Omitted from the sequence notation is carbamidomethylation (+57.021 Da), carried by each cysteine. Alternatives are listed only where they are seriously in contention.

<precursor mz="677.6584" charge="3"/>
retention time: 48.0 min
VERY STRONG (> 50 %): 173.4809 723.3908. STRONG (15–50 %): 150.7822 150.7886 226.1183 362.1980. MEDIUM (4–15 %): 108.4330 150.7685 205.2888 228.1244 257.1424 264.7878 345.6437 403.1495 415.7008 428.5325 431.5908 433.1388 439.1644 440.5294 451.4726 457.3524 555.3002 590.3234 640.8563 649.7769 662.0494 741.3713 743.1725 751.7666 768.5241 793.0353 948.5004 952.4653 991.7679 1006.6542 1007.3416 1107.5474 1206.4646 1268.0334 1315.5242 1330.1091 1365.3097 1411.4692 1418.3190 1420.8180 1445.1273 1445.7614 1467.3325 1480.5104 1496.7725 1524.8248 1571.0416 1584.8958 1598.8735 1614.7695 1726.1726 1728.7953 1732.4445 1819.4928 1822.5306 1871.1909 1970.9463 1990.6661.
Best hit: EVTM(ox)QYVSEPQPAVGSHR
Chance of being right: 0.60
Ions assigned: 723.3908 y7 | 362.1980 y7^2 | 555.3002 y5 | 948.5004 y9 | 1614.7695 b15-H2O

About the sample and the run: The sample under study is from Chlamydomonas reinhardtii. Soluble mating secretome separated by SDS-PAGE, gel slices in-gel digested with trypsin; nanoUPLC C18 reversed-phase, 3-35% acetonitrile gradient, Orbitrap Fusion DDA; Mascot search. Experimental condition: material: soluble secretome of mating gametes; extract: SDS-PAGE gel slice, tryptic digest. Proteins were proteolysed with trypsin. Data were collected with HCD fragmentation on Orbitrap Fusion.